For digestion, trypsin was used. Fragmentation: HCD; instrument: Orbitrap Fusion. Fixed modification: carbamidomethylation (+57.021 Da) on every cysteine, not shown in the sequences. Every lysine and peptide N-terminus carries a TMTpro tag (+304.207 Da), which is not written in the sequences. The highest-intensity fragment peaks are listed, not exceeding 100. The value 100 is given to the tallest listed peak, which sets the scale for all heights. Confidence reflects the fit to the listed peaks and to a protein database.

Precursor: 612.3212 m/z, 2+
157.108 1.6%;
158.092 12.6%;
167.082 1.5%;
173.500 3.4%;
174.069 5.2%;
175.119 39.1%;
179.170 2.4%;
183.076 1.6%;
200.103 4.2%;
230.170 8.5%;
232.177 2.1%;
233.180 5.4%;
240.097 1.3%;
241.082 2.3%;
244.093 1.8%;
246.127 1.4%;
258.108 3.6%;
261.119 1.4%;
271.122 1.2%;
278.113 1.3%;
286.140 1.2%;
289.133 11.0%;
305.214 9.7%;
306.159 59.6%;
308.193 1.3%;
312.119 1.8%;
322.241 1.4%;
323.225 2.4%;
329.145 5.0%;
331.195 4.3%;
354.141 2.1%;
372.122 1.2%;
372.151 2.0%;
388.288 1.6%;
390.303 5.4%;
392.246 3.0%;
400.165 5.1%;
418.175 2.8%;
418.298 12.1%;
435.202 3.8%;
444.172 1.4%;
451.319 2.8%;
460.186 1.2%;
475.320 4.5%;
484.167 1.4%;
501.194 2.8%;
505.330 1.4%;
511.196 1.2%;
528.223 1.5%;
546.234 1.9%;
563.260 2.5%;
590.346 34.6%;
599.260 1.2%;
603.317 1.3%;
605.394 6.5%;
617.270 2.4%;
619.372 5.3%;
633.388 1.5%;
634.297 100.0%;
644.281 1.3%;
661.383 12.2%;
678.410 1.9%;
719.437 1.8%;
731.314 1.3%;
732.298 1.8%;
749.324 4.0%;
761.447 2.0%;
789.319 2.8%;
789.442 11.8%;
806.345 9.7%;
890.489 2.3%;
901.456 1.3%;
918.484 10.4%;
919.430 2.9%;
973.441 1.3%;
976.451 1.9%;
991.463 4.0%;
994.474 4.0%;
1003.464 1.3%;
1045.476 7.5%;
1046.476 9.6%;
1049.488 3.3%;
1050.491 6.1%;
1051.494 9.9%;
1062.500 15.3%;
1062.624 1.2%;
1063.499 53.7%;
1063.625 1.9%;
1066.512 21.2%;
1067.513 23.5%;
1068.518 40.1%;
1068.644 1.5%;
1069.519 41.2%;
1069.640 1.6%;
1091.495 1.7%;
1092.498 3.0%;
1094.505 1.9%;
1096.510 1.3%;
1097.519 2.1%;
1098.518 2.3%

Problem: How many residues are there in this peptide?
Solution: 8 residues in total.

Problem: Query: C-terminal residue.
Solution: Arginine (R).

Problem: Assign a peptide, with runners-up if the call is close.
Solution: LGDAQEMR (very strong)

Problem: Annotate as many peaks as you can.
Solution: 157.108 y1-H2O, 158.092 y1-NH3, 175.119 y1, 200.103 int AQ, 240.097 int QE-H2O, 244.093 int GDA, 258.108 int QE, 289.133 y2-NH3, 305.214 tag ion, 306.159 y2, 329.145 int AQE, 372.151 int GDAQ, 390.303 a1, 418.175 y3-NH3, 418.298 b1, 435.202 y3, 444.172 int DAQE, 460.186 int AQEM, 475.320 b2, 546.234 y4-NH3, 563.260 y4, 590.346 b3, 603.317 prec-H2O++, 617.270 y5-NH3, 633.388 a4, 634.297 y5, 661.383 b4, 731.314 y6-H2O, 732.298 y6-NH3, 749.324 y6, 761.447 a5, 789.319 y7-NH3, 789.442 b5, 806.345 y7, 890.489 a6, 901.456 b6-NH3, 918.484 b6

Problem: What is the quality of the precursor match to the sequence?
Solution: Calculated m/z 612.3223 implies an error of -1.8 ppm.

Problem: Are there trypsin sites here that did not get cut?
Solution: None were missed.

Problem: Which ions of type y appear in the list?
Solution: y1, y2, y3, y4, y5, y6 and y7.

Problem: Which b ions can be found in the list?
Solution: b1, b2, b3, b4, b5 and b6.